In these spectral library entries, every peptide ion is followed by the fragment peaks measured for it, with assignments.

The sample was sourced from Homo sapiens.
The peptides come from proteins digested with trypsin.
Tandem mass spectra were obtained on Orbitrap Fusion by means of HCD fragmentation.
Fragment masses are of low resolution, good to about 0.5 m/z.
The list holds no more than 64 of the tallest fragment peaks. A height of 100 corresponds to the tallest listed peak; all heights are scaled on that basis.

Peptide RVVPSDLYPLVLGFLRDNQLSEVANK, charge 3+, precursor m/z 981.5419
129.27 25 a1 or y1-H2O
130.23 6
136.21 9 immonium Y
147.21 12 y1
211.29 5
226.24 10
244.22 9 y2-NH3
261.26 26 y2
297.29 5
332.32 24 y3
355.37 4 b3
431.38 14 y4
465.94 7 b8^2
514.37 10 b9^2
515.04 8
560.38 7 y5
571.13 9 b10^2
620.45 9 b11^2
621.15 9
647.50 9 y6
654.50 25 b6
655.49 10 b6 M+1
706.32 5
728.62 7 b19^3
760.52 5 y7
767.59 13 b7 or y13^2
768.62 6
796.24 5 y14^2
832.54 7
852.79 5 y15^2
865.01 5
930.64 27 b8
931.68 16 b8 M+1
971.13 14 b17^2
971.76 12
976.45 97
1002.77 6 y9
1007.02 6 y18^2
1028.42 9 b18^2
1078.35 7
1092.13 13 b19^2
1092.90 25
1134.95 14
1140.81 11 b10
1145.94 16
1149.03 29 b20^2
1149.93 15
1192.60 20 b21^2
1239.76 10 b11
1243.04 16
1243.95 10
1257.08 100 b22^2
1257.89 45
1292.58 17
1306.62 52 b23^2
1307.46 30
1328.15 19
1342.17 59 b24^2
1342.84 26
1399.20 37 b25^2
1400.05 38
1400.95 5
1408.11 9
1408.93 6
Match confidence: 0.99